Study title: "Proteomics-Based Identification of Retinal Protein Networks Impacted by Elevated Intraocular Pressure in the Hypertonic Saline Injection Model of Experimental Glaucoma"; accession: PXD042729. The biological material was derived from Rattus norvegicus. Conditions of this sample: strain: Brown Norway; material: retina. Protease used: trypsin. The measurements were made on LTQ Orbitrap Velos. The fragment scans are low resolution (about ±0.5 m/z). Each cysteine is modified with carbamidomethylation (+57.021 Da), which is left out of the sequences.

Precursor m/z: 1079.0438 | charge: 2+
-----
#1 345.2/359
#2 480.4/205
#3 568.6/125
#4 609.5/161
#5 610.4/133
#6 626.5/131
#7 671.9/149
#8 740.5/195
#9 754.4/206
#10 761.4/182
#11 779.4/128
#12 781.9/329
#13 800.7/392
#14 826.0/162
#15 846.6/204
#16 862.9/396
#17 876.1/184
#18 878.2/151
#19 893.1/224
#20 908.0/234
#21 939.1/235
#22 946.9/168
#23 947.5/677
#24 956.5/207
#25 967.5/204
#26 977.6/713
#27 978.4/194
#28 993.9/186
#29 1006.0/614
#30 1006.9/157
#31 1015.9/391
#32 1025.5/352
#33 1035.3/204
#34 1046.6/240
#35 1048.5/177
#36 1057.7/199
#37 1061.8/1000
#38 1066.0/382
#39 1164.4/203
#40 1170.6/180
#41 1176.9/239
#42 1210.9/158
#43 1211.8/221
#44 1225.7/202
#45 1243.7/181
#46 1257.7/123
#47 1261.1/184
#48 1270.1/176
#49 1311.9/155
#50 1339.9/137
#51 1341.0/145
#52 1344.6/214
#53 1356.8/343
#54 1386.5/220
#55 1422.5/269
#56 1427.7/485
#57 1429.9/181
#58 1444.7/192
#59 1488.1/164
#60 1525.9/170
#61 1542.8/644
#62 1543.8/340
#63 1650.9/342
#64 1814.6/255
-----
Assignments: y3 345.2; y12 1211.8; y13 1339.9; b10 1170.6; b12 1356.8; b13 1427.7; b14 1542.8; b18++ 956.5; b19++ 1006.0; a5 480.4; y13 isotope 1341.0; b14 isotope 1543.8
ID: GFGFVYFQSHDAADKAAVVK
Confidence: 90%
Modifications: none
Elemental formula: C101H145N25O28
Explained intensity: 23%
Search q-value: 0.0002
Source protein: Heterogeneous nuclear ribonucleoprotein A0 (Hnrnpa0, A0ABK0LU98)
Observed mass: 2156.073 Da
Residues whose order the peaks leave open: G1-F7, S9-H10, D11-A12, K15-A17